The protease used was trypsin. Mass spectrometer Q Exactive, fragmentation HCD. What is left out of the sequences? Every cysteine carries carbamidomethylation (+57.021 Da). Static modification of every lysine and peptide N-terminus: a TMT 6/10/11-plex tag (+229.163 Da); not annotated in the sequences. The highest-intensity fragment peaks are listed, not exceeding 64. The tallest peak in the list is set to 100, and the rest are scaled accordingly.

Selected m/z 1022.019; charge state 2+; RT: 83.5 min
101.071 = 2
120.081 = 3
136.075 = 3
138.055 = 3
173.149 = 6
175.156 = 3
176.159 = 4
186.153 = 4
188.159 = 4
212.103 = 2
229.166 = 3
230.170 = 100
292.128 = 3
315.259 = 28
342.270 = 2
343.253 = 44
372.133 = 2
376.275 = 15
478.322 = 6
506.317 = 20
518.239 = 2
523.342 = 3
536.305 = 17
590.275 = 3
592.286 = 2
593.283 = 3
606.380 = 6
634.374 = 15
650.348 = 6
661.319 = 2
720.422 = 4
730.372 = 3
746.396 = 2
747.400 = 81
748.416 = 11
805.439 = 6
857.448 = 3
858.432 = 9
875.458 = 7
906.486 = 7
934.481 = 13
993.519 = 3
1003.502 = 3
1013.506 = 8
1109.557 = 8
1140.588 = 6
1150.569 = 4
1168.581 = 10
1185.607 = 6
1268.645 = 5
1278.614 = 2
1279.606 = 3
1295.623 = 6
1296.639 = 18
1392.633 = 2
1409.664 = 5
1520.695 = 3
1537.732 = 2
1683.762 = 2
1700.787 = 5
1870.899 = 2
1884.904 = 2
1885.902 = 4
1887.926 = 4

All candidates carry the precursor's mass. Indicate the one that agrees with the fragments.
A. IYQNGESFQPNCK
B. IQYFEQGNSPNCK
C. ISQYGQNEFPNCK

Best fit: A

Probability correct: 0.99
Peaks accounted for: 376.275 y1; 536.305 y2; 650.348 y3; 747.400 y4; 875.458 y5; 1109.557 y7; 1295.623 y9; 1409.664 y10; 1537.732 y11; 1700.787 y12; 343.253 b1; 506.317 b2; 634.374 b3; 748.416 b4; 805.439 b5; 934.481 b6; 1168.581 b8; 1296.639 b9; 730.372 y4-17; 858.432 y5-17; 1392.633 y10-17; 1520.695 y11-17; 1683.762 y12-17; 1003.502 b7-18; 1150.569 b8-18; 1279.606 b9-17; 315.259 a1; 478.322 a2; 606.380 a3; 720.422 a4; 906.486 a6; 1140.588 a8; 1268.645 a9; 1013.506 precursor-17^2; 212.103 internal-PN; 292.128 internal-YQ; 372.133 internal-PNC; 101.071 Imm-Q; 120.081 Imm-F; 136.075 Imm-Y; 230.170 whole tag